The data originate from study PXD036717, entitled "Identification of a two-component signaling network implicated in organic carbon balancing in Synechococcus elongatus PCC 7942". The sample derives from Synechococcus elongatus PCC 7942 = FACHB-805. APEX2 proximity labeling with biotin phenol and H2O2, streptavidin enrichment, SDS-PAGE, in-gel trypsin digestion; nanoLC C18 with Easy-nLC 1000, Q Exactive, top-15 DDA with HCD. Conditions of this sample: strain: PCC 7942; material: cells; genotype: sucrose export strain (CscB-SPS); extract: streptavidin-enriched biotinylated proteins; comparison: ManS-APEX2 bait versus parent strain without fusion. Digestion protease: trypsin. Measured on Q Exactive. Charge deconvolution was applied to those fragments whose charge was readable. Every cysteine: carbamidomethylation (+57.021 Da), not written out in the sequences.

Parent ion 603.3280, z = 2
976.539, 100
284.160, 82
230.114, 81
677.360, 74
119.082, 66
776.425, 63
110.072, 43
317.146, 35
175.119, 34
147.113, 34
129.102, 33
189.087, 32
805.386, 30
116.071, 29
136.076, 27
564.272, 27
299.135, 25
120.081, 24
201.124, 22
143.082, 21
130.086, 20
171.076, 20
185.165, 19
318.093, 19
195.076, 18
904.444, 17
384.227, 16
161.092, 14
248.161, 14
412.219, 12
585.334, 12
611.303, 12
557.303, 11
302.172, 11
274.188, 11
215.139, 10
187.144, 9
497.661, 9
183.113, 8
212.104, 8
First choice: TQSLVISSQSR
Estimated probability: 99%
Formula: C49H88N16O19
Monoisotopic mass: 1204.6412 Da
Precursor mass error: +0.2 ppm
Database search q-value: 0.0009
Protein: D-fructose 1,6-bisphosphatase class 2/sedoheptulose 1,7-bisphosphatase (Synpcc7942_0505, Q31QY2)
Location: 315-325
Precursor neutral mass: 1204.641 Da
Order not shown by the fragments: T1-Q2, S7-S10
Matched peaks: 175.119 y1, 564.272 y5, 677.360 y6, 776.425 y7, 976.539 y9, 230.114 b2, 317.146 b3, 212.104 b2-H2O, 299.135 b3-H2O, 412.219 b4-H2O